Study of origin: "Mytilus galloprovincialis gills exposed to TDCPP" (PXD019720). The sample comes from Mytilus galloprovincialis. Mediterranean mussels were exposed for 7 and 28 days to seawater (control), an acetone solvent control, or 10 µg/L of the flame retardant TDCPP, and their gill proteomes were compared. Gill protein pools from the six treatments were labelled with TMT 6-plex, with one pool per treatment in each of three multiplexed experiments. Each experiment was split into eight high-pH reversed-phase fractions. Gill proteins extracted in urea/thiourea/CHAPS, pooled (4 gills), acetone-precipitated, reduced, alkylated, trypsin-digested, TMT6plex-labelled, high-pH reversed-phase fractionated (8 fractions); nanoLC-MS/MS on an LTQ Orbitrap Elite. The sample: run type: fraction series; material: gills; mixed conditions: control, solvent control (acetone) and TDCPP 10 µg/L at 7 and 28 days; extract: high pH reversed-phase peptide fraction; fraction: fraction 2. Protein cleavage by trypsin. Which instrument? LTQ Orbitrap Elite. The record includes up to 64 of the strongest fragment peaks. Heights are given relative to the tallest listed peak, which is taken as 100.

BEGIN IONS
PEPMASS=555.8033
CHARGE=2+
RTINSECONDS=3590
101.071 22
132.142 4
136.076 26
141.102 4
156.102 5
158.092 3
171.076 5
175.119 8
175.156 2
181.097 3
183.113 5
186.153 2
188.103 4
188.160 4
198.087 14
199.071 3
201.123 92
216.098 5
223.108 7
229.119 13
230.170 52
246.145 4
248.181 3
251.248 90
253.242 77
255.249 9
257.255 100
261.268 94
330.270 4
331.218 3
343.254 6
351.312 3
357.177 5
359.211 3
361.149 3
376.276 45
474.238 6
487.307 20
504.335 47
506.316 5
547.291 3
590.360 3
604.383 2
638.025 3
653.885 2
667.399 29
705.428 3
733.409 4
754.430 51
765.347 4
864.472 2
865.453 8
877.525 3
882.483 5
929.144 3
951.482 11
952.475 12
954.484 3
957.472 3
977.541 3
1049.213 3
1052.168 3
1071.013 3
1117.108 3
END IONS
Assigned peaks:
376.276  y1
504.335  y2
667.399  y3
754.430  y4
882.483  y5
229.119  b2
357.177  b3
487.307  y2-NH3
864.472  y5-H2O
201.123  a2
547.291  p-NH3++
101.071  immonium Q
136.076  immonium Y
230.170  whole tag
Putative peptide: DIQSYQK(tmt)
Est. probability: 98%
Molecular formula: C46[13C]4H80N11[15N]O16 | Calculated mass: 1109.5920 Da | Error: +0.1 ppm | Share of listed intensity explained: 42% | Bond coverage: 5 of 6 | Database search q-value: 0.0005 | Organism: Mytilus galloprovincialis | Residues whose order the peaks leave open: D1-I2